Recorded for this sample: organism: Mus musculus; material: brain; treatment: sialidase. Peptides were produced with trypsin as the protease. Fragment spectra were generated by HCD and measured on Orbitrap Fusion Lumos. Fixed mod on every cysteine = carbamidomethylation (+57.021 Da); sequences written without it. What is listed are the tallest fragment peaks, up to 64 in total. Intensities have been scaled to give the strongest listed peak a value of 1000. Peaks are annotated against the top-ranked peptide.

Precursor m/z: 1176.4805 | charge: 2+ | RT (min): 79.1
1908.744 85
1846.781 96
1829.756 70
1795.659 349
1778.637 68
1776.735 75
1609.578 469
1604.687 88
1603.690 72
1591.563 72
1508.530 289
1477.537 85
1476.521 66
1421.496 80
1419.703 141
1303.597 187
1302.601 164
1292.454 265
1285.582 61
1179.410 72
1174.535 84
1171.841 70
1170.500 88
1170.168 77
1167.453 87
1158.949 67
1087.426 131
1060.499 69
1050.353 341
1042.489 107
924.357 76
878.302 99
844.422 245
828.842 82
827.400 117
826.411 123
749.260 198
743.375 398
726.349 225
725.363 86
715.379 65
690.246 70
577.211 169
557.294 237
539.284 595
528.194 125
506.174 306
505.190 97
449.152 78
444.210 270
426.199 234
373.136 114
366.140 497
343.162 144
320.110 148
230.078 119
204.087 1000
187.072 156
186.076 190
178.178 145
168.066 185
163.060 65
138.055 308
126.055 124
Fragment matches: y3 at 320.110; y4 at 449.152; y5 at 506.174; y6 at 577.211; y8 at 749.260; y9 at 878.302; y11 at 1050.353; y13 at 1292.454; y14 at 1421.496; y15 at 1508.530; y16 at 1609.578; y17 at 1795.659; y18 at 1908.744; b2 at 230.078; b3 at 343.162; b4 at 444.210; b5 at 557.294; b6 at 743.375; b7 at 844.422; b9 at 1060.499; b10 at 1174.535; b11 at 1302.601; b14 at 1603.690; b17 at 1846.781; y16-H2O at 1591.563; y17-NH3 at 1778.637; b4-H2O at 426.199; b5-H2O at 539.284; b6-H2O at 725.363; b6-NH3 at 726.349; b7-H2O at 826.411; b7-NH3 at 827.400; b9-H2O at 1042.489; b11-NH3 at 1285.582; b17-NH3 at 1829.756; a6 at 715.379; internal EG at 187.072; internal EGDA at 373.136; b11 isotope at 1303.597; b14 isotope at 1604.687
Ranking:
1. DNLTLWTSENQGDEGDAGEGEN[+0.9840] - 99%
Formula: C94H138N26O45
Precursor error: +6.6 ppm
Share of listed intensity explained: 65%
Cleavages seen: 16 of 21
Observed mass: 2350.946 Da
Order taken from the database: D1-N2, G12-D13, G15-D16, G20-N22